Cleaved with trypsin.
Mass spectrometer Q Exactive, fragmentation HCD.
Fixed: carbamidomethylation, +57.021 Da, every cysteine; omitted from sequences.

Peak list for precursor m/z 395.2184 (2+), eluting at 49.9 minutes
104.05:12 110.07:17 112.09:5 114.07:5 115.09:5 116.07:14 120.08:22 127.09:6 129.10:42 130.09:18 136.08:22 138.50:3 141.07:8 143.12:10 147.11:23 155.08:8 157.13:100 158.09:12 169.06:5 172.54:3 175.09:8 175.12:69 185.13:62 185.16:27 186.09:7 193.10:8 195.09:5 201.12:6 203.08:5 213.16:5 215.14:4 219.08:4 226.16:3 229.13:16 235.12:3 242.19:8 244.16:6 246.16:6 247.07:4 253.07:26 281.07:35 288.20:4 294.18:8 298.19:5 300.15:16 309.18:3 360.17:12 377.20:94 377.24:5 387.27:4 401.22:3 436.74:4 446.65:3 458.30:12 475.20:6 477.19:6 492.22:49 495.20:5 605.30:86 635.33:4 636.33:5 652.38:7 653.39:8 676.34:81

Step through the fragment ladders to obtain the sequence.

The neutral mass calculated from the precursor m/z 395.2184 and charge 2+ is 788.422 Da.

y ladder as read from the C-terminus, with water plus a proton (19.018) as the base:
y1 175.12: +156.10 = R
y2 246.16: +71.04 = A
y3 377.20: +131.04 = M
y4 492.22: +115.02 = D
y5 605.30: +113.08 = L/I
y6 676.34: +71.04 = A
Difference between MH+ and the last y ion: 113.09 = L/I

The matched peptide reads IALDMAR and has a calculated mass of 788.421 Da. The masses do not tell L from I, so that choice is not read from the ladders.

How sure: 99%
Peaks accounted for: 104.05 = Imm-M | 112.09 = Imm-R-NH3 | 157.13 = a2 | 158.09 = y1-NH3 | 175.09 = int. MA-CO | 175.12 = y1 | 185.13 = b2 | 203.08 = int. MA | 219.08 = int. DM-CO | 229.13 = y2-NH3 | 246.16 = y2 | 247.07 = int. DM | 300.15 = int. ALD | 360.17 = y3-NH3 | 377.20 = y3 | 475.20 = y4-NH3 | 492.22 = y4 | 605.30 = y5 | 676.34 = y6